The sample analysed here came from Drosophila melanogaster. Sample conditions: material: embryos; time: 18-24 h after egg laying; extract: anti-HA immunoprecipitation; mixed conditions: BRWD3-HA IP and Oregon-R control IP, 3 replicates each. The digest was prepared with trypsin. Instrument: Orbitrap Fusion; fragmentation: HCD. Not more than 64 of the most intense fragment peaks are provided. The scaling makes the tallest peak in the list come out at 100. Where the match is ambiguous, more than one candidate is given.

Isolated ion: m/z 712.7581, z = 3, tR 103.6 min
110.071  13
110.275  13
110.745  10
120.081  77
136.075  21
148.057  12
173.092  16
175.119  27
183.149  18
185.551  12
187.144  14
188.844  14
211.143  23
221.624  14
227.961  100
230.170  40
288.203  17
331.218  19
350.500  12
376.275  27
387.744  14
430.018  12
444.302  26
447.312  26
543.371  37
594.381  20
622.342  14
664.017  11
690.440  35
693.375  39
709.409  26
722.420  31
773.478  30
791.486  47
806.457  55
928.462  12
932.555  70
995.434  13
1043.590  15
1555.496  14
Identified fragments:
y1 +R: 175.119
y6: 722.420
y8 +PI: 932.555
b1 +[+229.1629]-T: 331.218
b2 +I: 444.302
b3 +V: 543.371
b4 +F: 690.440
b5 +T: 791.486
y9-NH3: 1043.590
b5-H2O: 773.478
int(AT): 173.092
int(PI-CO): 183.149
int(PI): 211.143
Imm-F: 120.081
Imm-Y: 136.075
cleaved tag: 230.170
Ranked matches:
1) [+229.1629]-TIVFTLATQPILSLAYR 99%
Elemental formula: C98[13C]4H167N22[15N]O26 | Matched intensity: 51% | Bond coverage: 8 of 16 | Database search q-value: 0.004 | Precursor neutral mass: 2135.252 Da